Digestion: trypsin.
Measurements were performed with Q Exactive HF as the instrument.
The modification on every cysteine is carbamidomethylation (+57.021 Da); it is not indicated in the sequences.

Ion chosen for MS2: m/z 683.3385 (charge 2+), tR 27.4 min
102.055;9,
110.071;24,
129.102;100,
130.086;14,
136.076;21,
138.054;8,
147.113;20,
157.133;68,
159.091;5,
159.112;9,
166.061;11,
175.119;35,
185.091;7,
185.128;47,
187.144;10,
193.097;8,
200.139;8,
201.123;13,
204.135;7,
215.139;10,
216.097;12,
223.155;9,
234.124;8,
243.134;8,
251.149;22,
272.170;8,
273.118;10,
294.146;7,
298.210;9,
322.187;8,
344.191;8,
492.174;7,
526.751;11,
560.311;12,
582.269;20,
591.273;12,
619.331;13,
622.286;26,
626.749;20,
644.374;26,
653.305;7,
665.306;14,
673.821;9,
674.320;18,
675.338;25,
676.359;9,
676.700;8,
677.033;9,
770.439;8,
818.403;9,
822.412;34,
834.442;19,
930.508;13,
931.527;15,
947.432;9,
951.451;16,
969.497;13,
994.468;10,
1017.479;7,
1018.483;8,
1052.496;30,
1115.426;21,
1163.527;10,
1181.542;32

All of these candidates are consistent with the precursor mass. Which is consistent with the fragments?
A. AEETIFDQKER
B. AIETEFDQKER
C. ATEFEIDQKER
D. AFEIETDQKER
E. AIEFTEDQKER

B

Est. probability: 0.99
Peaks accounted for: immonium E 102.055, a2 157.133, y1 175.119, b2 185.128, y8(2+) 526.751, y4 560.311, y9-H2O(2+) 582.269, y9(2+) 591.273, parent-H2O(2+) 674.320, y5 675.338, y6 822.412, y7 951.451, y8 1052.496, y9-H2O 1163.527, y9 1181.542